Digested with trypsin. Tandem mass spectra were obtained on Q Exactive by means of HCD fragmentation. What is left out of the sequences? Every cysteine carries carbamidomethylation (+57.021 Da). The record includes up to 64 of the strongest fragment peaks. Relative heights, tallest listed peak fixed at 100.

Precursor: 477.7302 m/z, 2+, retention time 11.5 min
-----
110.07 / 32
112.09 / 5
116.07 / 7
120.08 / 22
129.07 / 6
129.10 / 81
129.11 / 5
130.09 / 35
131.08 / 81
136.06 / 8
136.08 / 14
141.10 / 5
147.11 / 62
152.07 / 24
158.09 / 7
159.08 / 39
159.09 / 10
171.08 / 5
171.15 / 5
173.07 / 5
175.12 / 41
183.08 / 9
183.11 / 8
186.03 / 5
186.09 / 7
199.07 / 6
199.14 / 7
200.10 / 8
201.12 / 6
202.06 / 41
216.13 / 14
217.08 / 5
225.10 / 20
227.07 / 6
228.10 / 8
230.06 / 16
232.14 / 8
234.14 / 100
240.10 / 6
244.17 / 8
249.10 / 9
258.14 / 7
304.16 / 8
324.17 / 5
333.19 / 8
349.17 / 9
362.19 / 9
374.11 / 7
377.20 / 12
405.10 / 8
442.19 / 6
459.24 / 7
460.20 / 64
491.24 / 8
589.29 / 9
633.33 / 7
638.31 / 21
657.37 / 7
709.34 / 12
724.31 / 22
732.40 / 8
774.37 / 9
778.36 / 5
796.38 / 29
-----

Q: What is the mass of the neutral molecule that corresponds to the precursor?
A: Result 953.446 Da; calc: (m/z − 1.00728) × 2.

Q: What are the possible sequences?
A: {"SASAFNTEK": "secure, 99%"}

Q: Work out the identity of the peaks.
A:
a2	131.08
y1-H2O	129.10
y1	147.11
b2	159.08
y1-NH3	130.09
y7	796.38
imm(F)	120.08
y5	638.31
y3	377.20
y6	709.34
y4	491.24
b3-H2O	228.10
y2-H2O	258.14
y7-H2O	778.36

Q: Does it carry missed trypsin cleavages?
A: None were missed.